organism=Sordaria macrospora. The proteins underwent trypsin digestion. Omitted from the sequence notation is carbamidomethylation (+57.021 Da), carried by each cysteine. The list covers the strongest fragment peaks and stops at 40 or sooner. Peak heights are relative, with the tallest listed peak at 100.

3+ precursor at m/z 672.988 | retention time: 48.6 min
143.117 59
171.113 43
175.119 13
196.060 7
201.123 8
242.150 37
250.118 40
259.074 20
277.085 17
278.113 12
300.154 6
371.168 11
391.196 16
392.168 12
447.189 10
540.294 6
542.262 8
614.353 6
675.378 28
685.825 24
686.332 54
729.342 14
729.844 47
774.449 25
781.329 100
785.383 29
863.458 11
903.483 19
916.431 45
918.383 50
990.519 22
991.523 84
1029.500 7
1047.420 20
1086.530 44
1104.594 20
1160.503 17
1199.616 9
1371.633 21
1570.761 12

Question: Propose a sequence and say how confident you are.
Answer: AVEM[+15.9949]ISPLLEHPYEGCR
Certainty: near certain
Other candidates: none close

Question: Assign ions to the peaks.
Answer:
y6 781.329
a2 143.117
y7 918.383
b2 171.113
y11++ 685.825
y8 1047.420
y9 1160.503
y12++ 729.342
y1 175.119
y13 1570.761
y3 392.168
b4 447.189
b5-H2O 542.262
b3 300.154

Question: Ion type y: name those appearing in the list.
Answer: y1, y3, y6, y7, y8, y9, y11, y12 and y13.

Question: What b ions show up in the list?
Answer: b2, b3 and b4.